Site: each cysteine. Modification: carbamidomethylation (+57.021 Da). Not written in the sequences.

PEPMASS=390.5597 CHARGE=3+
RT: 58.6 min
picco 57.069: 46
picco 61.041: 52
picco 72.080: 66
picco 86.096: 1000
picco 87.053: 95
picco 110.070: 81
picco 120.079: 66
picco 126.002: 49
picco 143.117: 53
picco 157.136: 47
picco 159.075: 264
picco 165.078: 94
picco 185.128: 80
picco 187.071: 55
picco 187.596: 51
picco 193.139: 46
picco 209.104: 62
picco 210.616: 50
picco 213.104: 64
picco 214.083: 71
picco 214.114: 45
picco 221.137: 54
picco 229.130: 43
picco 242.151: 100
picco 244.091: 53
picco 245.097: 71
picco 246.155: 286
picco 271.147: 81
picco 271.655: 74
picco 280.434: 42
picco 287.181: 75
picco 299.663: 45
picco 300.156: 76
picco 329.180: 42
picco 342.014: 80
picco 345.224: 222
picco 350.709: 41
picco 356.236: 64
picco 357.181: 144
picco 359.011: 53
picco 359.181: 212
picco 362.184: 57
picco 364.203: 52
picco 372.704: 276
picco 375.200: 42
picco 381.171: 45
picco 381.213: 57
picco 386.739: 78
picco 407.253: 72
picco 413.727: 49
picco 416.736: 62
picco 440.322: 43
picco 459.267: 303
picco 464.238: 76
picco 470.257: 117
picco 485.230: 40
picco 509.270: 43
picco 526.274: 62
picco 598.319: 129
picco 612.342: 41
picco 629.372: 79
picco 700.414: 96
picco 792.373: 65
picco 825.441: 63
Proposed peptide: DAGIIAGLNVAR
Confidence: 99%
Modifications: none; Formula: C50H88N16O16; Protein match: Luminal-binding protein 5 (L484_007819, W9RWI9); Position in protein: 193-204; Observed mass: 1168.657 Da; Order not shown by the fragments: D1-A2, A11-R12
Matched peaks:
246.155,y2
345.224,y3
459.267,y4
629.372,y6
700.414,y7
350.709,y7²⁺
407.253,y8²⁺
187.071,b2
244.091,b3
357.181,b4
470.257,b5
598.319,b7
825.441,b9
229.130,y2-NH3
612.342,y6-NH3
159.075,a2
329.180,a4
185.128,int IA
242.151,int AGI
72.080,imm(V)
86.096,imm(L/I)

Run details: Organism(s): Morus alba. Enzyme: trypsin. Note that the data were acquired on 6550 iFunnel Q-TOF LC/MS with CID fragmentation.